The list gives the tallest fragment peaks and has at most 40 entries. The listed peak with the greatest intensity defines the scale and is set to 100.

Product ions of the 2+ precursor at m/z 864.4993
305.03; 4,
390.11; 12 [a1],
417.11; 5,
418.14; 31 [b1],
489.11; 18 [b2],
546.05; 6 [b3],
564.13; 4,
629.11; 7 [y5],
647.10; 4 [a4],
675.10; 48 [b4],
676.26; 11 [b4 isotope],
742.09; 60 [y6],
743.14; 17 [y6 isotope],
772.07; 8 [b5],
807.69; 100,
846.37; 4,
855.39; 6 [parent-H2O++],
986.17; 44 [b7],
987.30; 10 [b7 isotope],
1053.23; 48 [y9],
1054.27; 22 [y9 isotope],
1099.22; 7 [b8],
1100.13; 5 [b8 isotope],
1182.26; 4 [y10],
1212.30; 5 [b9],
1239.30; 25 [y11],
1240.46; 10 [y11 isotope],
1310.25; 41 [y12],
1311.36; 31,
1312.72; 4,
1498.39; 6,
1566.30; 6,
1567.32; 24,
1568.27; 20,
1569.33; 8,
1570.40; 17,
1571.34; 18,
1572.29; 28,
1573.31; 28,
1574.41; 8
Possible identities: {"[TMTpro]-LAGEPVDILVNQR": "99%"}
Chemical formula: C70[13C]7H131N19[15N]2O23; Theoretical neutral mass: 1726.9902 Da; Bond coverage: 8 of 12; Measured neutral mass: 1726.984 Da

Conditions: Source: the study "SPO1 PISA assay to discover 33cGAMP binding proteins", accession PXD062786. Origin (species): Bacillus phage SPO1. Sample details: material: phage-infected cell lysate; extract: soluble protein after heat treatment (PISA); multiplexed conditions: buffer control, 3′3′-cGAMP 200 µM, 3′3′-cGG 200 µM; heat gradient 48–58 °C. Proteins were proteolysed with trypsin. The instrument was Orbitrap Eclipse, and the fragmentation method was CID. MS2 resolution: low (0.5 m/z tolerance).